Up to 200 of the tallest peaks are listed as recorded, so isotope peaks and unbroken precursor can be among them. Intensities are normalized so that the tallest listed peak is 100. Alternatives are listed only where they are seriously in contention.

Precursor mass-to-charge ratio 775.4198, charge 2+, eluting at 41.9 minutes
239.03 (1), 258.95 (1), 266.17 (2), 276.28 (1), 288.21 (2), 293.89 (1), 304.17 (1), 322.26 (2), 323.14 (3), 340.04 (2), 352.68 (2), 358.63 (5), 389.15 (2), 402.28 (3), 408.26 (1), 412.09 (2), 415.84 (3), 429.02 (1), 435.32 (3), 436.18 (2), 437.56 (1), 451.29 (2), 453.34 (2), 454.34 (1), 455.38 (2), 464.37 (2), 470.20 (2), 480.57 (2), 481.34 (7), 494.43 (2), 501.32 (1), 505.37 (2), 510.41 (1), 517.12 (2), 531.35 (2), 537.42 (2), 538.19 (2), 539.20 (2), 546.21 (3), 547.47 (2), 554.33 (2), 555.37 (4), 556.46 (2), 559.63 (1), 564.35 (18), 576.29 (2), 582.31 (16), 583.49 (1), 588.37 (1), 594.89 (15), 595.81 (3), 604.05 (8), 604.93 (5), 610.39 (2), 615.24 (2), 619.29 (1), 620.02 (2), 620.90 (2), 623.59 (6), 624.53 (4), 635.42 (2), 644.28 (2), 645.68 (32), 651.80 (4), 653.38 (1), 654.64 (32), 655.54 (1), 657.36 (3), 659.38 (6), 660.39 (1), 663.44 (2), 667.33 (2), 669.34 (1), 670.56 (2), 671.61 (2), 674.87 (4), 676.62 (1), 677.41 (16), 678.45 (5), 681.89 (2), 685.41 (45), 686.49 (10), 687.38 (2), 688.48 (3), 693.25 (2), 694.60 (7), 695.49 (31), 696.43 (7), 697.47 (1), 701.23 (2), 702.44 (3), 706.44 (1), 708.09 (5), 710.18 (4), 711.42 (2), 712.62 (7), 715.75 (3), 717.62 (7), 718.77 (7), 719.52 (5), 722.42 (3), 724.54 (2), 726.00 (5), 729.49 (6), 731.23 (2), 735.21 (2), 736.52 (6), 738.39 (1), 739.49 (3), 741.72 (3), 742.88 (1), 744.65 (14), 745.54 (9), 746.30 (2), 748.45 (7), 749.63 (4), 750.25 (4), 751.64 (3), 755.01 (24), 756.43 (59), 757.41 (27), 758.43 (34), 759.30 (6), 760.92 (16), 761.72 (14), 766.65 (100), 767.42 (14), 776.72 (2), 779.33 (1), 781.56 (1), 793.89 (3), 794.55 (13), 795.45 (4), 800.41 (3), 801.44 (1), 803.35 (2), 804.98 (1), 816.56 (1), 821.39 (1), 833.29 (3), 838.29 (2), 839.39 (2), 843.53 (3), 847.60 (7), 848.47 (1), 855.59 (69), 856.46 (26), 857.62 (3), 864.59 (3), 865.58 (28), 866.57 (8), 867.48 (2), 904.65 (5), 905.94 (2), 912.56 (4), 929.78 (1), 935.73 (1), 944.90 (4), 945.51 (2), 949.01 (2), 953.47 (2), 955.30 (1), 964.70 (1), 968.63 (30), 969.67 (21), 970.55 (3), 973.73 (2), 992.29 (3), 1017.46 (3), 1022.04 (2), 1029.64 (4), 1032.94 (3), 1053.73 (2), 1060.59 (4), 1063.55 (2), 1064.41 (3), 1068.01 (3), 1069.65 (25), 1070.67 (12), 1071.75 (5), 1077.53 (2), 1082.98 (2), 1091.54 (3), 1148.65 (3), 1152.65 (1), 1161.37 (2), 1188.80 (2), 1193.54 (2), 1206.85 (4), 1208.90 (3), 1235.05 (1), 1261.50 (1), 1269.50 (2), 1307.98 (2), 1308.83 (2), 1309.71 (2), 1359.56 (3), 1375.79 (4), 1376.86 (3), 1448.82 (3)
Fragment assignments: 402.28 -> y3; 531.35 -> y4; 685.41 -> y6; 756.43 -> y7; 855.59 -> y8; 968.63 -> y9; 1069.65 -> y10; 604.05 -> y11^2; 654.64 -> y12^2; 481.34 -> b4; 582.31 -> b5; 695.49 -> b6; 794.55 -> b7; 865.58 -> b8; 1148.65 -> b11; 1375.79 -> b13; 1188.80 -> y11-H2O; 594.89 -> y11-H2O^2; 564.35 -> b5-H2O; 677.41 -> b6-H2O; 847.60 -> b8-H2O; 453.34 -> a4; 766.65 -> p-H2O^2; 583.49 -> b5 isotope; 686.49 -> y6 isotope; 696.43 -> b6 isotope; 757.41 -> y7 isotope; 795.45 -> b7 isotope; 848.47 -> b8-H2O isotope; 856.46 -> y8 isotope; 866.57 -> b8 isotope; 969.67 -> y9 isotope; 1070.67 -> y10 isotope; 1376.86 -> b13 isotope
Best candidate: IETHTIVAPGELNR
ID confidence: confident
Error: -0.6 ppm; Protein match: Flagellar M-ring protein (fliF, A0A9P3U153); Protein positions: 350-363; Species: Clostridioides difficile; Order not shown by the fragments: I1-E2, P9-G10, L12-N13

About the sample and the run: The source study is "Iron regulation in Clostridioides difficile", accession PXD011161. Sample source (organism): Clostridioides difficile 050-P50-2011. The study examines how Clostridioides difficile adapts to iron limitation and what role the ferric uptake regulator Fur plays, using transcriptomics, proteomics and metabolomics. Wild type and a fur mutant were grown in minimal medium with low (0.2 µM) or high (15 µM) iron and harvested in exponential phase. Conditions of this sample: material: cells (cytoplasmic proteome); genotype: wild type; treatment: high iron; dose: 15 µM iron; time: exponential growth phase; medium: Clostridium difficile minimal medium (CDMM). Proteins were cut into peptides with trypsin. Run on LTQ Orbitrap Elite, fragmented with CID. Fragments were measured at unit resolution, so match them within 0.5 m/z.